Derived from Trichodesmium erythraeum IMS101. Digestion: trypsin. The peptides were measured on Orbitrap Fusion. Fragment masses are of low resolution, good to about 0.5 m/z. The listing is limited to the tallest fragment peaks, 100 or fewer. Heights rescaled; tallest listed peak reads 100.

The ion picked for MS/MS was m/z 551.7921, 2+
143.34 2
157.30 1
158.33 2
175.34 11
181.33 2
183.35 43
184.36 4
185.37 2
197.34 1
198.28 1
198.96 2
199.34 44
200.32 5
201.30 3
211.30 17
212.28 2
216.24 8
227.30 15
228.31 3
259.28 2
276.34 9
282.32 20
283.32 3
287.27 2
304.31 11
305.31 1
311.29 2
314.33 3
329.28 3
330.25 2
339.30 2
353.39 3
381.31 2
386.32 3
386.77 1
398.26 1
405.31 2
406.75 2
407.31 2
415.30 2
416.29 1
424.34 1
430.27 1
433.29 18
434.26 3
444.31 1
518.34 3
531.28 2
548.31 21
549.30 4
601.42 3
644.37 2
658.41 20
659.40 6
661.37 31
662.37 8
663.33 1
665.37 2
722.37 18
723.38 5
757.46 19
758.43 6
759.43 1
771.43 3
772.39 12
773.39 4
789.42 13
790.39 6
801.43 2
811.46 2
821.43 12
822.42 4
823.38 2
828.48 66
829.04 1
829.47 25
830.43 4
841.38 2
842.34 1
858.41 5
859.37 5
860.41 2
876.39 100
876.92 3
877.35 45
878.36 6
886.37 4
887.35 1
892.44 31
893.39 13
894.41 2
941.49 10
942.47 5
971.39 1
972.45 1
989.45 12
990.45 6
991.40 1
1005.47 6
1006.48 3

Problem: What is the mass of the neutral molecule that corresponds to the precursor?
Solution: Applying (m/z − 1.00728) × 2 yields 1101.570 Da.

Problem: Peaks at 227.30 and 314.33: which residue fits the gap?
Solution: A residue mass of 87.03, that of serine (S), matches the observed gap of 87.03.

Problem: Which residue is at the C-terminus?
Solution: R (arginine).

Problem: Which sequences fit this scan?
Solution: LLSQLDEER - confident, 99%

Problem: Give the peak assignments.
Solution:
175.34 y1+
199.34 a2+
227.30 b2+
304.31 y2+
314.33 b3+
433.29 y3+
434.26 y3+ isotope
531.28 y4-NH3+
548.31 y4+
549.30 y4+ isotope
661.37 y5+
662.37 y5+ isotope
772.39 y6-NH3+
773.39 y6-NH3+ isotope
789.42 y6+
790.39 y6+ isotope
858.41 y7-H2O+
859.37 y7-NH3+
860.41 y7-NH3+ isotope
876.39 y7+
989.45 y8+
990.45 y8+ isotope

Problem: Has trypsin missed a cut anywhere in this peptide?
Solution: No, none.